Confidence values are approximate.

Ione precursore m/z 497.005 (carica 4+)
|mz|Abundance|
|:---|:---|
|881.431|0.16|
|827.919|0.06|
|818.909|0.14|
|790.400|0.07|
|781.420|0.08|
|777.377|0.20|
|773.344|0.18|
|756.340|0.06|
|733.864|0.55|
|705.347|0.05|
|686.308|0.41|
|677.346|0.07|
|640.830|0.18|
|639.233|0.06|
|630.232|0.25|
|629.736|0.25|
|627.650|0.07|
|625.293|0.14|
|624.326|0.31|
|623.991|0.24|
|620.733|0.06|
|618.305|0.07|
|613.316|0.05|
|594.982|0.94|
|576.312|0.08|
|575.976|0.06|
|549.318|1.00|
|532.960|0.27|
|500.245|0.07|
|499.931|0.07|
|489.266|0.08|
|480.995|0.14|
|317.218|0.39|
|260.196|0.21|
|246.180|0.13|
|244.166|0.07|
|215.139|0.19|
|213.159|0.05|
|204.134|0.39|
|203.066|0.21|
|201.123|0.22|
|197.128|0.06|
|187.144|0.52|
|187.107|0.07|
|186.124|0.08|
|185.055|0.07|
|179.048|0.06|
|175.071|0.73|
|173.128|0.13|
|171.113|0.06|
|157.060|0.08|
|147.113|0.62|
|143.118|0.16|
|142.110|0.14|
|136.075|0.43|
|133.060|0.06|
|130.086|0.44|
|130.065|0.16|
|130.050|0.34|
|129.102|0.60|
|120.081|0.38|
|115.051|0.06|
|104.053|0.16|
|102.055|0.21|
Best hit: DSGEVREDLRLPEGDLGK (prob. 0.99)
PTMs: none; Formula: C82H137N25O32; Intensity explained: 54%; Bond coverage: 12 of 17; Order taken from the database: V5-E7, L9-P12
Interpreted peaks:
102.055  Imm-E
129.102  y1-H2O+
130.086  y1-NH3+
143.118  internal LG-CO
147.113  y1+
171.113  internal LG
175.071  a2+
185.055  b2-H2O+
186.124  y2-H2O+
187.107  y2-NH3+
203.066  b2+
204.134  y2+
317.218  y3+
489.266  y5+
500.245  internal VRED
532.960  y14+++
549.318  y10++
575.976  y15+++
576.312  y15+++ iso1
594.982  y16+++
618.305  y6+
623.991  y17+++
624.326  y17+++ iso1
773.344  b7+
777.377  b14++

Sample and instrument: The material is from Homo sapiens. Fragment ions were generated by HCD.